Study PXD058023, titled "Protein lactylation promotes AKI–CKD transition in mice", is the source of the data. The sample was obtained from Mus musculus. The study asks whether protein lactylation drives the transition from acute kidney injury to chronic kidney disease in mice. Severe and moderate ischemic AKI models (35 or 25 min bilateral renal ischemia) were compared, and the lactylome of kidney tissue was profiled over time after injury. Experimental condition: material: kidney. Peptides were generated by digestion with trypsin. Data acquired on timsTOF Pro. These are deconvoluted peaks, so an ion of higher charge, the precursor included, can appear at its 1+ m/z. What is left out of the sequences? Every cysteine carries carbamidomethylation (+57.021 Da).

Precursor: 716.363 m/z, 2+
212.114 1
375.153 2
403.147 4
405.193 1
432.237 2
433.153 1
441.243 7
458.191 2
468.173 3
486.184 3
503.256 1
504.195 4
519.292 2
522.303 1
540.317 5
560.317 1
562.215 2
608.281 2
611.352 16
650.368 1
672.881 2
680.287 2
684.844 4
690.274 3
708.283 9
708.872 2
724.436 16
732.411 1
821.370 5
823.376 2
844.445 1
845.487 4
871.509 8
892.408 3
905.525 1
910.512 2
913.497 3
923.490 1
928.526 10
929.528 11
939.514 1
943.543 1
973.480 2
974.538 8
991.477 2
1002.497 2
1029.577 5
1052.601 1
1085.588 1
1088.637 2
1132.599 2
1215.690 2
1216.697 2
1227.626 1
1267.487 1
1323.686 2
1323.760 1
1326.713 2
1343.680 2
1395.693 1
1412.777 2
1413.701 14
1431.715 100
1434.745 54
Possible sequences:
1. ASDETGFIAVHK(+86.04)A	90%
Mods: hydroxyisobutyrylation on K12
Calculated monoisotopic mass: 1430.7042 Da
Matched intensity: 59%
Protein match: Bifunctional epoxide hydrolase 2 (Ephx2, P34914)
Precursor neutral mass: 1430.711 Da
Peptide ends: one end was not made by the enzyme
Annotated peaks:
- a4, 375.153
- b4, 403.147
- y3, 441.243
- b5-H2O, 486.184
- b5, 504.195
- y4-H2O, 522.303
- y4, 540.317
- y5, 611.352
- a7, 680.287
- b7-H2O, 690.274
- b7, 708.283
- y6, 724.436
- b8, 821.370
- y7, 871.509
- b9, 892.408
- y8, 928.526
- y8 iso1, 929.528
- b10, 991.477
- y9, 1029.577
- parent, 1431.715